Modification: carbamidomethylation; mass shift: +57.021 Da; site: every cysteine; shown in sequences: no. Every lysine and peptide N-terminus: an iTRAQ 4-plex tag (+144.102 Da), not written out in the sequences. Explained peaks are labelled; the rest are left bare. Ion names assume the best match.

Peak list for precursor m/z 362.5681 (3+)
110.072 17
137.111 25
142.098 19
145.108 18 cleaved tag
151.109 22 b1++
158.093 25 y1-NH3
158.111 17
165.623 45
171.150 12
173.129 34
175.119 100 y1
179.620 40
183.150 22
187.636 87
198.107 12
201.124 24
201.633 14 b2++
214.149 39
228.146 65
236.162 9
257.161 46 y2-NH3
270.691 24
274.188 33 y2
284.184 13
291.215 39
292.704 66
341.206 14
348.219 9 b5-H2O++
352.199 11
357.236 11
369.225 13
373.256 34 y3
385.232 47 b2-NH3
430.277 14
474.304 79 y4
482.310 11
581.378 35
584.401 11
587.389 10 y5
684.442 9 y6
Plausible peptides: {"RTPITVVR": "99%"}
Modified residues: only the fixed ones; Calculated monoisotopic mass: 1084.6839 Da; Mass error: -1.3 ppm; Share of listed intensity explained: 38%; Bond coverage: 7 of 7; Protein match: Gelsolin (Gsn, P13020); Protein positions: 739-746; Taxon: Mus musculus; Measured neutral mass: 1084.682 Da; Order not shown by the fragments: none

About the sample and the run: Source species: Mus musculus. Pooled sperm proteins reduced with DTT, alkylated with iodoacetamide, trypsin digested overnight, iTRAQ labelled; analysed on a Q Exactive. The sample: material: sperm; itraq mix: Cmtm4 knockout and wild type. Proteolysis: trypsin. The spectra were recorded on Q Exactive.